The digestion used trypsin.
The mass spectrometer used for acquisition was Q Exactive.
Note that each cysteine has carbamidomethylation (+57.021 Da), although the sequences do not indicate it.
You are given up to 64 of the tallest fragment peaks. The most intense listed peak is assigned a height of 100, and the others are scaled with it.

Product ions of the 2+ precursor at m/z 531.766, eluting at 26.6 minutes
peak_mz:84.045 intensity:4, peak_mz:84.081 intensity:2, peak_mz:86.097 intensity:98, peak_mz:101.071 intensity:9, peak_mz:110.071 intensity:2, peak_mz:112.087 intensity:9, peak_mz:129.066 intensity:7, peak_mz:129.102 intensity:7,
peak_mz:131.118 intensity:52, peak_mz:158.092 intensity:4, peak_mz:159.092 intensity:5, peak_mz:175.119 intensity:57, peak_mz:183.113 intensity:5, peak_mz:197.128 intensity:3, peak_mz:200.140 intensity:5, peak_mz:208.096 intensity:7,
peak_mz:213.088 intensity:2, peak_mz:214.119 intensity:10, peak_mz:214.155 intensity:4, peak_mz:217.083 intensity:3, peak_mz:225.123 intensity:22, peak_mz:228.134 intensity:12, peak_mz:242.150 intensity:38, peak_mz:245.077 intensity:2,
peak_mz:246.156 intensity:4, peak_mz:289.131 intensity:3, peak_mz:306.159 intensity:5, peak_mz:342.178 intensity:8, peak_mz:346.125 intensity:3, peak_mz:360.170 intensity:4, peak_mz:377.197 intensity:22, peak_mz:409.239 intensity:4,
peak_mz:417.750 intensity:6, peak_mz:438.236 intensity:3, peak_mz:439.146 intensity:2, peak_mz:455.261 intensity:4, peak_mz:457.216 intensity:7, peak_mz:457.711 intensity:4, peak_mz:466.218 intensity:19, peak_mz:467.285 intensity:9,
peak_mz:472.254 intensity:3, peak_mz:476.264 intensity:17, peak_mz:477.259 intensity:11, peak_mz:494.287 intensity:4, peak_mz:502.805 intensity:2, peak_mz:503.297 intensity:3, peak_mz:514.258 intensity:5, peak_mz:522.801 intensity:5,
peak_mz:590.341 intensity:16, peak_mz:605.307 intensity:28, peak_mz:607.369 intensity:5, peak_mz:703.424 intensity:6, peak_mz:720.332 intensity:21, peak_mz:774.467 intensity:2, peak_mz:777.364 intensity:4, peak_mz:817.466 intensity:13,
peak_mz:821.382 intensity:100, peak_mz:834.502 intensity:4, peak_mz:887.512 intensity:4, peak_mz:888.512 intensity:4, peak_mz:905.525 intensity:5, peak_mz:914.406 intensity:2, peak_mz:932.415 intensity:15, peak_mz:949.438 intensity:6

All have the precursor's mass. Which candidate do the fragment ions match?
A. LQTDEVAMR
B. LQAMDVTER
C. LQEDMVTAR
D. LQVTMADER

Select A (LQTDEVAMR).

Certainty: 99%
Fragment assignments:
821.382,y(7)
86.097,imm(L/I)
175.119,y(1)
242.150,b(2)
605.307,y(5)
377.197,y(3)
225.123,b(2)-17
720.332,y(6)
466.218,y(8)-18(2+)
476.264,y(4)
932.415,y(8)-17
101.071,imm(Q)
112.087,imm(R-17)
949.438,y(8)
306.159,y(2)
84.045,imm(E-18)
158.092,y(1)-17
214.155,a(2)
360.170,y(3)-17
346.125,internal TDE
217.083,internal TD
289.131,y(2)-17
245.077,internal DE
Probable second peptide in the scan: GAVNIIYRR [z=2] - b(2) 129.066, b(3) 228.134, b(4) 342.178, b(5) 455.261, y(3) 494.287, y(4) 607.369, b(8) 887.512